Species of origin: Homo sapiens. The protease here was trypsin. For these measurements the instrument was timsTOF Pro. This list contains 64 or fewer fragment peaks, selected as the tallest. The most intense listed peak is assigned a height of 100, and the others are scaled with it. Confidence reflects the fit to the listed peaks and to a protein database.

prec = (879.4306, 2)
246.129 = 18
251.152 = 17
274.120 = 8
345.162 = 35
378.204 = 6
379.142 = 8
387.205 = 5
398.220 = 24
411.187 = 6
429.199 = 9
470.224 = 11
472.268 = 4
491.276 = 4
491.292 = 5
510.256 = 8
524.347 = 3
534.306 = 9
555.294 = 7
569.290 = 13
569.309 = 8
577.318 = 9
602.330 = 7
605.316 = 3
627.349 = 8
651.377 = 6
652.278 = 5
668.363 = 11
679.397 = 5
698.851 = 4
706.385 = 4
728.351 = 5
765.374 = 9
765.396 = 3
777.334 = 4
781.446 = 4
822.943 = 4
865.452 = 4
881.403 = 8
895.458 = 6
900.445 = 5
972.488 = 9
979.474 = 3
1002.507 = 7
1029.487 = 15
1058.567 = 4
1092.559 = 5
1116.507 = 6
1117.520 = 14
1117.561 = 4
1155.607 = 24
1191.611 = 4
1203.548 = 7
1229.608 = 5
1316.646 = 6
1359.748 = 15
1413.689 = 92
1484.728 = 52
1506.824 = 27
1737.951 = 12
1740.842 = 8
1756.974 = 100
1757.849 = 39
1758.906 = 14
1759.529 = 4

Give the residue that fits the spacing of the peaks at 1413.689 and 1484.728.
That is a gap of 71.039, so it matches alanine (A) (residue mass 71.037).

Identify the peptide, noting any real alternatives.
* C[+71.0371]VAPLSSEDFFLSGSK	confident

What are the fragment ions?
* 1413.689 = y13
* 1484.728 = y14
* 1757.849 = parent
* 345.162 = b3
* 246.129 = a2
* 1029.487 = y9
* 274.120 = b2
* 555.294 = b5
* 1203.548 = y11
* 378.204 = y4
* 1116.507 = y10
* 1316.646 = y12
* 900.445 = y8
* 491.276 = y5

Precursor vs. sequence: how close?
+7.1 ppm, based on a calculated m/z of 879.4244.